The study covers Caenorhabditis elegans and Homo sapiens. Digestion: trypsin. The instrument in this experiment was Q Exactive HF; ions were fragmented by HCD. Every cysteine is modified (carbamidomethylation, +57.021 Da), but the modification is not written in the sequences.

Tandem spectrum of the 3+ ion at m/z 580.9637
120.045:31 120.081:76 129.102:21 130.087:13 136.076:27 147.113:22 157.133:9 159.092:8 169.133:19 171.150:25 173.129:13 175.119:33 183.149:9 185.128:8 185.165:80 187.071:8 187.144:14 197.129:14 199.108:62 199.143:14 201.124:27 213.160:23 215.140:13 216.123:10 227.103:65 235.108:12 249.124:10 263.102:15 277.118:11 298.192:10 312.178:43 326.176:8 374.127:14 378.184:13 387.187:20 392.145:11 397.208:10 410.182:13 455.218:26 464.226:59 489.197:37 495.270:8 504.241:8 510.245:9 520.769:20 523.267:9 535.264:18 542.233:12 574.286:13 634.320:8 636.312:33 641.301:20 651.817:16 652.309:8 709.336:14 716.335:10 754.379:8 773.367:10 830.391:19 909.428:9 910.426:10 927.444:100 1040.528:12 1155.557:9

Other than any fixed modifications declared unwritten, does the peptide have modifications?
No.

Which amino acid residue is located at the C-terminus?
R = arginine.

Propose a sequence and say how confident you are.
VIPEFDLPGHTSSWR
Probability correct: 99%

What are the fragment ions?
imm F: 120.081
imm W: 159.092
y1: 175.119
a2: 185.165
int. PE-CO: 199.108
b2: 213.160
int. PE: 227.103
int. FD-CO: 235.108
int. EF-CO: 249.124
int. FD: 263.102
int. EF: 277.118
y6-H2O++: 378.184
y6++: 387.187
int. EFD: 392.145
y8-H2O++: 455.218
y8++: 464.226
int. PEFD: 489.197
y13+++: 510.245
y9++: 520.769
y4: 535.264
y5: 636.312
y11++: 651.817
y12++: 716.335
y6: 773.367
y7: 830.391
y8-H2O: 909.428
y8-NH3: 910.426
y8: 927.444
y9: 1040.528
y10: 1155.557